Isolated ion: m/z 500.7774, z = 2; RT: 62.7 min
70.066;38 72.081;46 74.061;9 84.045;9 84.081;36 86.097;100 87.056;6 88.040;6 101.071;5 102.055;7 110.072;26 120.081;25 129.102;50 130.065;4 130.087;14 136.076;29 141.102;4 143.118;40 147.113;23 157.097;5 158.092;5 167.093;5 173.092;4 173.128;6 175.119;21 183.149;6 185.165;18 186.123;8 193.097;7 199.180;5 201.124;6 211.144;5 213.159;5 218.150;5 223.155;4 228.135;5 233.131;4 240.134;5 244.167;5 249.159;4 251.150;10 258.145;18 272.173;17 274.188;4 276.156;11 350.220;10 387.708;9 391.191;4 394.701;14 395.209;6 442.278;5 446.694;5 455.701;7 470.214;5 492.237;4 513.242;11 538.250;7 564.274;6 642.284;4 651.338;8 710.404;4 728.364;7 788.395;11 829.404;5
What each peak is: y(1) at 147.113 | y(2) at 276.156 | y(4) at 538.250 | y(5) at 651.338 | y(6) at 788.395 | y(6) 2+ at 394.701 | b(2) at 213.159 | b(3) at 350.220 | y(1)-H2O at 129.102 | y(1)-NH3 at 130.087 | y(2)-H2O at 258.145 | a(2) at 185.165 | internal-IH-CO at 223.155 | internal-IH at 251.150 | internal-HLFD at 513.242 | imm. V at 72.081 | imm. E-H2O at 84.045 | imm. K-NH3 at 84.081 | imm. L/I at 86.097 | imm. D at 88.040 | imm. E at 102.055 | imm. H at 110.072 | imm. F at 120.081
Peptide: VIHLFDEK [95%]
Modified residues: none; Molecular formula: C47H73N11O13; Theoretical neutral mass: 999.5389 Da; Precursor mass error: +1.3 ppm; Share of listed intensity explained: 58%; Cleavages seen: 5 of 7; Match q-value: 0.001; Protein: Translation initiation factor IF-3, mitochondrial (MTIF3, Q9H2K0); Protein positions: 86-93; Taxon: Homo sapiens

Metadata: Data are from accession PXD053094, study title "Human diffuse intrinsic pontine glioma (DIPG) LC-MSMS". Source species: Homo sapiens. Conditions of this sample: material: anti-Flag immunoprecipitate from whole-cell lysate; extract: Flag affinity pull-down, SDS-PAGE gel bands. Proteins were cut into peptides with trypsin. Spectra from Q Exactive HF, fragmentation method HCD.